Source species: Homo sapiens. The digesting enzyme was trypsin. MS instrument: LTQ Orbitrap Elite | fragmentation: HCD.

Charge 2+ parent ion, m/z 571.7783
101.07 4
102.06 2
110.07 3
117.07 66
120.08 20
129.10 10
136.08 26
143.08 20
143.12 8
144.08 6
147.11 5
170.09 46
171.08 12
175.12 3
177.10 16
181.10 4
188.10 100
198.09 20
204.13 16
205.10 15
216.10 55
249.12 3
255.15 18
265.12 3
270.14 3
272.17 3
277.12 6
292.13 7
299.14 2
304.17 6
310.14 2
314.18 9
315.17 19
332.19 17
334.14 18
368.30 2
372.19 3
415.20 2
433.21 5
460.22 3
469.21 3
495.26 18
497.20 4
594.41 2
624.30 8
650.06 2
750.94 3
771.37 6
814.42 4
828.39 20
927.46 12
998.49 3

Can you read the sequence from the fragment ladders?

Precursor neutral mass is 1141.542 Da (m/z 571.7783, charge state 2+).

y ions: C-terminus first, starting mass water plus a proton (19.018):
y1 147.11: +128.09 = K
y2 204.13: +57.02 = G
y3 332.19: +128.06 = Q
y4 495.26: +163.07 = Y
y5 624.30: +129.04 = E
y6 771.37: +147.07 = F
y7 828.39: +57.02 = G
y8 927.46: +99.07 = V
y9 998.49: +71.03 = A
Last y -> MH+ (whole peptide): 144.06 = S with the terminal +57.02

Series: b; read from: N-terminus; start: a proton (1.007):
b2 216.10: +215.09 = a gap, perhaps N + T, or Q + S
b3 315.17: +99.07 = V
b4 372.19: +57.02 = G

Match: [Carbamidomethyl]-SAVGFEYQGK, calculated mass 1141.540 Da.

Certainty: 90%
Peaks accounted for:
101.07,imm. Q
102.06,imm. E
117.07,a1+
120.08,imm. F
129.10,y1-H2O+
136.08,imm. Y
147.11,y1+
177.10,int GF-CO
188.10,a2+
198.09,b2-H2O+
204.13,y2+
205.10,int GF
216.10,b2+
249.12,int FE-CO
277.12,int FE
292.13,int YQ
304.17,int VGF
314.18,y3-H2O+
315.17,b3+
332.19,y3+
334.14,int GFE
372.19,b4+
433.21,int VGFE
495.26,y4+
497.20,int GFEY
624.30,y5+
771.37,y6+
828.39,y7+
927.46,y8+
998.49,y9+